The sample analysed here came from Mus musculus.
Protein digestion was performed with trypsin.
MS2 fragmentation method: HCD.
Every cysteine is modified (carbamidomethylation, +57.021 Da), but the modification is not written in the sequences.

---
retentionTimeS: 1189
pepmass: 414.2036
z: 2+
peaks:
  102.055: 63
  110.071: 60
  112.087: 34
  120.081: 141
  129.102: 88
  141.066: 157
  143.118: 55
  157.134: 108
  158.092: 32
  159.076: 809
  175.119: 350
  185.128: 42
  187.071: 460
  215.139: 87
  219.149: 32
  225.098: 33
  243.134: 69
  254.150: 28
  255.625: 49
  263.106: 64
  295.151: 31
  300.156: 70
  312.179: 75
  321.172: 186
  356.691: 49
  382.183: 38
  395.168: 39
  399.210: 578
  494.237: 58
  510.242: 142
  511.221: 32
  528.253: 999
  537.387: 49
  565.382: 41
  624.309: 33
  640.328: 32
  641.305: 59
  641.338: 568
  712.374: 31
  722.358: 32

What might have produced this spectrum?
DALESHR (confidence 99%)

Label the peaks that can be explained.
175.119 = y(1); 312.179 = y(2); 399.210 = y(3); 528.253 = y(4); 641.338 = y(5); 321.172 = y(5)^2; 712.374 = y(6); 356.691 = y(6)^2; 187.071 = b(2); 300.156 = b(3); 158.092 = y(1)-NH3; 295.151 = y(2)-NH3; 382.183 = y(3)-NH3; 510.242 = y(4)-H2O; 511.221 = y(4)-NH3; 255.625 = y(4)-H2O^2; 624.309 = y(5)-NH3; 159.076 = a(2); 157.134 = int. AL-CO; 185.128 = int. AL; 215.139 = int. LE-CO; 225.098 = int. SH; 243.134 = int. LE; 102.055 = imm E; 110.071 = imm H; 112.087 = imm R-NH3

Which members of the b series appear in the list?
b2 and b3.